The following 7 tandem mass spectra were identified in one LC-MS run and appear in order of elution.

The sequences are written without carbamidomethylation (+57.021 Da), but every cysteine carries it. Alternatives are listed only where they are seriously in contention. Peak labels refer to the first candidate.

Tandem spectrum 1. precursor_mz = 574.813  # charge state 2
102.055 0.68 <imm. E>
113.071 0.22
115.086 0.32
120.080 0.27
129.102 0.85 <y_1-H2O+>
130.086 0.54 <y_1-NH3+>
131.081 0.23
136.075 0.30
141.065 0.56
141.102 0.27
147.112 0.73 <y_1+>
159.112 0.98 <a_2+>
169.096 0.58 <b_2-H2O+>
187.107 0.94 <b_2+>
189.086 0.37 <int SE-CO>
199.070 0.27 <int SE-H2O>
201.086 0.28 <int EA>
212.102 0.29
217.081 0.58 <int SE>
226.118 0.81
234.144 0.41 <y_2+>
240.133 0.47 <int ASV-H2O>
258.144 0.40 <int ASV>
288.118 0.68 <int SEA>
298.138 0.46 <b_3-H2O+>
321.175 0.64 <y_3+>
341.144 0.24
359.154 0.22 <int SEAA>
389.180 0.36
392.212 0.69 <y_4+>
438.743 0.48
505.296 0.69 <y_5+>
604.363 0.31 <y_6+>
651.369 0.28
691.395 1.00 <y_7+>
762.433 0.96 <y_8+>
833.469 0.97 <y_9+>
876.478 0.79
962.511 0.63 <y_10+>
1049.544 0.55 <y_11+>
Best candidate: VSEAASVLASSK
Posterior probability: 0.99

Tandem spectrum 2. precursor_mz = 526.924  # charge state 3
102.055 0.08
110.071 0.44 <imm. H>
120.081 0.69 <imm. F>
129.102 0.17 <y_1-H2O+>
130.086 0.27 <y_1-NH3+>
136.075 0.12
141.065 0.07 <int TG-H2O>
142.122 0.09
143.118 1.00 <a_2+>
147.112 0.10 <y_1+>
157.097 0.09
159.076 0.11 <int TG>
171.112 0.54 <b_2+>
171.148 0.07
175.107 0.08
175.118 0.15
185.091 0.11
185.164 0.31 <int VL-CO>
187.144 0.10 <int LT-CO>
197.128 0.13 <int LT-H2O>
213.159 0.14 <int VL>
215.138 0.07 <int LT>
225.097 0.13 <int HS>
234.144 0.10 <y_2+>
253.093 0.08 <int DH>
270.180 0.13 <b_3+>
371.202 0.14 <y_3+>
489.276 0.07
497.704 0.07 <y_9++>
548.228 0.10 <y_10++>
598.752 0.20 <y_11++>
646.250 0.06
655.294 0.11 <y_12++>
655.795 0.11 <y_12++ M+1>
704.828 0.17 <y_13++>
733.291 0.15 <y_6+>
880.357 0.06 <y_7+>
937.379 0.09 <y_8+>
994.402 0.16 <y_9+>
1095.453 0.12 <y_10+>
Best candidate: AVVLTTGGFSCDHSK
Posterior probability: 0.99

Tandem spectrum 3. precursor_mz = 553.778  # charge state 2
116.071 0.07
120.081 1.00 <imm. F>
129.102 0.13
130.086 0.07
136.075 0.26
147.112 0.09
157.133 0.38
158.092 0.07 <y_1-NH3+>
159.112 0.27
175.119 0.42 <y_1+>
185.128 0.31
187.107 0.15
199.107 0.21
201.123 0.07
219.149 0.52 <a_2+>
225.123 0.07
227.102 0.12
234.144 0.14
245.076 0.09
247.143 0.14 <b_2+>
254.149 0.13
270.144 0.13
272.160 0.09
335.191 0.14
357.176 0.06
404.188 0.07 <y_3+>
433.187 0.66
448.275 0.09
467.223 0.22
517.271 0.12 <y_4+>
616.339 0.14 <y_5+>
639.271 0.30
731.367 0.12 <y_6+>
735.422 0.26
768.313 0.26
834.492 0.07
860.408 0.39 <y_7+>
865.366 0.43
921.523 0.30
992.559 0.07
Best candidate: FVEDVINDR
Posterior probability: 0.99

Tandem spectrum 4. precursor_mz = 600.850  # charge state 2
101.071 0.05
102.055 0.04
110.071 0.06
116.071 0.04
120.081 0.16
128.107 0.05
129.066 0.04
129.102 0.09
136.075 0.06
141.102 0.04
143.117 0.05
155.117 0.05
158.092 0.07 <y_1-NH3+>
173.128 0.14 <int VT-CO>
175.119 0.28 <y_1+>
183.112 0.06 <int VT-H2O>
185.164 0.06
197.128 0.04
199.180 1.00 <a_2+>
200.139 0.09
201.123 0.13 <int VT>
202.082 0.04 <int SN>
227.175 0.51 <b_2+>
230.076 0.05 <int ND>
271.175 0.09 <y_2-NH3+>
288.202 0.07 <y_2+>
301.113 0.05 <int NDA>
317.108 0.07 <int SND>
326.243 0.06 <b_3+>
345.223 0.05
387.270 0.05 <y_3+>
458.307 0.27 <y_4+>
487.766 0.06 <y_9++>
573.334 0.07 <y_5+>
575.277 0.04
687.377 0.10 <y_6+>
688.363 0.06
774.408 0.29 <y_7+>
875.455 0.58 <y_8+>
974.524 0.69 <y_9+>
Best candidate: LIVTSNDAVLR
Posterior probability: 0.99

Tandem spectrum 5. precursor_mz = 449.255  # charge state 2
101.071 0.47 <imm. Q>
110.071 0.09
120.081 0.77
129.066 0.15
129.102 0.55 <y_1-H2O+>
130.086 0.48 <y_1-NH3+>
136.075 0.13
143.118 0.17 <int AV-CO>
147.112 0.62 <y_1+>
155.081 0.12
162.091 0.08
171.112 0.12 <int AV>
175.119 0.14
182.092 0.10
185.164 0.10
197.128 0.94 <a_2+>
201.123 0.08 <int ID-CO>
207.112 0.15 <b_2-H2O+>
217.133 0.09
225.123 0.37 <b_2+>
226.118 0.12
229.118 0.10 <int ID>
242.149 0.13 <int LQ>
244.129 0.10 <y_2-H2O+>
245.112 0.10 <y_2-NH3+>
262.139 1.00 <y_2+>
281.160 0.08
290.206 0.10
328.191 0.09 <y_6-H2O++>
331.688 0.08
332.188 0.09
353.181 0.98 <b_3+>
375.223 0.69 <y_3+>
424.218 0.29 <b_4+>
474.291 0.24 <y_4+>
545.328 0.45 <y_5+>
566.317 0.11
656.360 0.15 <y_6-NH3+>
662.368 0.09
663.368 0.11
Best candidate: [-17.0265]-QLQAVIDK
Posterior probability: 0.99

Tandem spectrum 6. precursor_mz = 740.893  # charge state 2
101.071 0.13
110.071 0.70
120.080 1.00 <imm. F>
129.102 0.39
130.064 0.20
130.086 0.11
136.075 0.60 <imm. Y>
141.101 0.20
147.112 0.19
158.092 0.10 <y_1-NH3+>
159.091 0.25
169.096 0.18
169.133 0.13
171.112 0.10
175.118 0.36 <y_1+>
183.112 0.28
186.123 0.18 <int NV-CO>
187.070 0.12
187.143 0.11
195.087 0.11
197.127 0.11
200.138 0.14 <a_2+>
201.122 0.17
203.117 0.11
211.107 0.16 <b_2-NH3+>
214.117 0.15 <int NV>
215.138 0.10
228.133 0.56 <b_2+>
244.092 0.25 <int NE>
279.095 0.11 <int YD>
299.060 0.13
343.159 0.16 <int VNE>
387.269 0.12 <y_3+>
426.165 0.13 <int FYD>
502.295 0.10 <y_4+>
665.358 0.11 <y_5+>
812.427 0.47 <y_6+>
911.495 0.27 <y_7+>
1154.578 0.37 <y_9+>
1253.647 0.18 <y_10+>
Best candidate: INVNEVFYDLVR
Posterior probability: 0.99

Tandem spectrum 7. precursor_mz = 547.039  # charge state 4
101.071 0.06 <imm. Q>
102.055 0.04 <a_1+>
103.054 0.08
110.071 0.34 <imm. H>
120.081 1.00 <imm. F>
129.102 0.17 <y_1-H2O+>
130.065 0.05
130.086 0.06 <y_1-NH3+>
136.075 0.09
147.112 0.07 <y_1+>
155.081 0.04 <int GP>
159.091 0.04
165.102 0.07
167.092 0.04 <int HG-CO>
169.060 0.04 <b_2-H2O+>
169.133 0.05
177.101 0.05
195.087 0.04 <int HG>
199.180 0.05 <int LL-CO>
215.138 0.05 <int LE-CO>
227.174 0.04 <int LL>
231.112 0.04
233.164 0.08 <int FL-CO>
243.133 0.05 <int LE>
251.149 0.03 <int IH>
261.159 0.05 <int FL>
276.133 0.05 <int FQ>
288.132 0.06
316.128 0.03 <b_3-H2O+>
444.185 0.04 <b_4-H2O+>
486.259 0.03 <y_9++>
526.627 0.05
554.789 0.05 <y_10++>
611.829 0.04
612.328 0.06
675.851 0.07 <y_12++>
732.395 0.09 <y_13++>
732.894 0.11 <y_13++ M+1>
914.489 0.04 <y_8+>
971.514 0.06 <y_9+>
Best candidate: EGFQFLLEIHGPVKEDQAK
Posterior probability: 0.90

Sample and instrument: The material is from Brugia malayi. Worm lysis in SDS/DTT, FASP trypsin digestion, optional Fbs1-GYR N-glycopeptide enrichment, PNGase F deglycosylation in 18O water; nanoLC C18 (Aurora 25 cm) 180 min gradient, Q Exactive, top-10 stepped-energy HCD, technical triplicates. Conditions of this sample: material: microfilariae; time: microfilariae; treatment: PNGase F deglycosylation in 18O water; extract: total tryptic peptides (no enrichment). Digestion: trypsin. The peptide ions were fragmented by HCD; the mass spectrometer was Q Exactive.